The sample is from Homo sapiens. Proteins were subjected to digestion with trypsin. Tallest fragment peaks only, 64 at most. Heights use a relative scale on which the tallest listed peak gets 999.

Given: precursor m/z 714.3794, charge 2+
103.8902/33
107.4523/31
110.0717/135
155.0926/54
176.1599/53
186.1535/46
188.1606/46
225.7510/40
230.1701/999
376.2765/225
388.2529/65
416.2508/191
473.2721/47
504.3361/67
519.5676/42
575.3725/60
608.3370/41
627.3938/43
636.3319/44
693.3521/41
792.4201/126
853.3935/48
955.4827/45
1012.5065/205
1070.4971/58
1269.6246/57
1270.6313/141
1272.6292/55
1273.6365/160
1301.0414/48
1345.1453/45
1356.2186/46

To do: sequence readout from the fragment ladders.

The precursor, m/z 714.3794 with charge state 2+, has neutral mass 1426.744 Da.

Starting from water plus a proton (19.018), the y series reads from the C-terminus:
y1 376.2765: +357.2587 = K(+229.16)
y2 504.3361: +128.0596 = Q
y3 575.3725: +71.0364 = A
y5 792.4201: +217.0476 = perhaps C(+57.02) + G (order unknown)
y6 955.4827: +163.0626 = Y
y7 1012.5065: +57.0238 = G
Delta mass, final y ion to intact peptide (MH+): 415.25 = W with the terminal +229.16

Starting from a proton (1.007), the b series reads from the N-terminus:
b1 416.2508: +415.2435 = W with the terminal +229.16
b2 473.2721: +57.0213 = G
b3 636.3319: +163.0598 = Y
b4 693.3521: +57.0202 = G
b5 853.3935: +160.0414 = C(+57.02)
Last b ion to whole peptide (MH+, less water): 556.35 = unidentified residues

The matched peptide is [+229.1629]-WGYGC[+57.0215]AQK[+229.1629], calculated mass 1426.743 Da.

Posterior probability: 99%
Assigned peaks: 230.1701 (intact tag), 376.2765 (y1), 1012.5065 (y7), 416.2508 (b1), 792.4201 (y5), 504.3361 (y2), 388.2529 (a1), 575.3725 (y3), 853.3935 (b5), 473.2721 (b2), 955.4827 (y6), 636.3319 (b3), 693.3521 (b4), 608.3370 (a3)